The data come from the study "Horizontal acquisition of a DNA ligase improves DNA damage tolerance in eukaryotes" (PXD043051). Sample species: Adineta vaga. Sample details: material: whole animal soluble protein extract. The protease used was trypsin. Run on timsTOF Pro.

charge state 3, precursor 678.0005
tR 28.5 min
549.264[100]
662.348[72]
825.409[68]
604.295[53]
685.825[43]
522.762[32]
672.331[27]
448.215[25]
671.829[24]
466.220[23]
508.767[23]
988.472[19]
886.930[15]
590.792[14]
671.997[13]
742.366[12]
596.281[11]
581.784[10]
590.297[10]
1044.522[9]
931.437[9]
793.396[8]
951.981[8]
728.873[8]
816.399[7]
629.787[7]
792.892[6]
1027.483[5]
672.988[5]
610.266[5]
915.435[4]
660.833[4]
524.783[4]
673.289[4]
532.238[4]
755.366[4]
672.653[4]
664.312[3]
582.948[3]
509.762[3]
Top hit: MKENQK[Carbamidomethyl]DIYYITGESR (tentative) or MK[Carbamidomethyl]ENQKDIYYITGESR (speculative)
Explained peaks, assuming the first:
549.264[100] y5
662.348[72] y6
825.409[68] y7
604.295[53] b9 2+
685.825[43] b10 2+
522.762[32] b8 2+
672.331[27] prec-NH3 3+
448.215[25] y4
671.829[24] unassigned
466.220[23] b7 2+
508.767[23] unassigned
988.472[19] y8
886.930[15] y14 2+
590.792[14] unassigned
671.997[13] prec-H2O 3+
742.366[12] b11 2+
596.281[11] unassigned
581.784[10] unassigned
590.297[10] unassigned
1044.522[9] b8
931.437[9] b7
793.396[8] b12 2+ iso1
951.981[8] unassigned
728.873[8] unassigned
816.399[7] b6
629.787[7] unassigned
792.892[6] b12 2+
1027.483[5] b8-NH3
672.988[5] unassigned
610.266[5] unassigned
915.435[4] unassigned
660.833[4] unassigned
524.783[4] unassigned
673.289[4] unassigned
532.238[4] y5-NH3
755.366[4] unassigned
672.653[4] unassigned
664.312[3] unassigned
582.948[3] unassigned
509.762[3] unassigned